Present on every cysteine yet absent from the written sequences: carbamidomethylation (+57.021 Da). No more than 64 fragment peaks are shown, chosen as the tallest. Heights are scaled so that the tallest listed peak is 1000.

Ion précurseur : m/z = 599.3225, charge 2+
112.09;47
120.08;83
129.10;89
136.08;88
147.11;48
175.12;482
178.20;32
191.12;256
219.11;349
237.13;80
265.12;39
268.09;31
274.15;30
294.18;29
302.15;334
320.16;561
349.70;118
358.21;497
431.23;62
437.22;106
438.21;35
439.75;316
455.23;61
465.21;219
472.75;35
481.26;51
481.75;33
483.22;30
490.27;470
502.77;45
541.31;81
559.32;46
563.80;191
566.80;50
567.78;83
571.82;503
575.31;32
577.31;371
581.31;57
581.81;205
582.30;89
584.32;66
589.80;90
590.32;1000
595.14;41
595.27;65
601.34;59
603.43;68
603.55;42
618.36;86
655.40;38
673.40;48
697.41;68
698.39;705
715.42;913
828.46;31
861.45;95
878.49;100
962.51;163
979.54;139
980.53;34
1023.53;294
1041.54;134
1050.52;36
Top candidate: AFTYPSSLRR
Reliability: secure, 99%
Elemental formula: C54H84N16O15
Monoisotopic mass: 1196.6302 Da
Mass error: +0.2 ppm
Precursor neutral mass: 1196.630 Da
Stretches of unproven order: S6-R9
Marked peaks: 112.09 R-NH3 immonium; 120.08 F immonium; 136.08 Y immonium; 175.12 y1; 191.12 a2; 219.11 b2; 237.13 internal TY-CO; 265.12 internal TY; 302.15 b3-H2O; 320.16 b3; 349.70 y6-NH3++; 358.21 y6++; 431.23 y7-NH3++; 439.75 y7++; 455.23 a4; 465.21 b4-H2O; 481.26 y8-H2O++; 481.75 y8-NH3++; 483.22 b4; 490.27 y8++; 541.31 internal PSSLR; 563.80 y9++; 590.32 parent-H2O++; 601.34 y5-NH3; 618.36 y5; 697.41 y6-H2O; 698.39 y6-NH3; 715.42 y6; 861.45 y7-NH3; 878.49 y7; 962.51 y8-NH3; 979.54 y8; 1023.53 b9

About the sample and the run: Sample conditions: run type: standard. Fragmentation mode: HCD. Material: synthetic peptides.